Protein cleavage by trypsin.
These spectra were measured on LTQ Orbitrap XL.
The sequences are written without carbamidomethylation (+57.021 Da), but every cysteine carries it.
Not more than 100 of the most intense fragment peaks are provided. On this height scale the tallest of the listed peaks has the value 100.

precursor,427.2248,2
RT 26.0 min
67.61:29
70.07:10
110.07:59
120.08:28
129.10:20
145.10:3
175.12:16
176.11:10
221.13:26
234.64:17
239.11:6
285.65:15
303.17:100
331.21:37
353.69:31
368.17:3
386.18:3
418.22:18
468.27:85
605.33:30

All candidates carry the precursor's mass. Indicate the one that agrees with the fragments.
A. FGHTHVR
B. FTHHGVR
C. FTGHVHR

Choice B (FTHHGVR). Matched b and y ions per candidate: 2 for A, 8 for B and 4 for C.

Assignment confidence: 99%
Fragment assignments: 110.07 Imm-H; 120.08 Imm-F; 175.12 y1; 221.13 a2; 234.64 y4++; 239.11 TH internal; 303.17 y5++; 331.21 y3; 353.69 y6++; 368.17 b3-H2O; 386.18 b3; 418.22 precursor-H2O++; 468.27 y4; 605.33 y5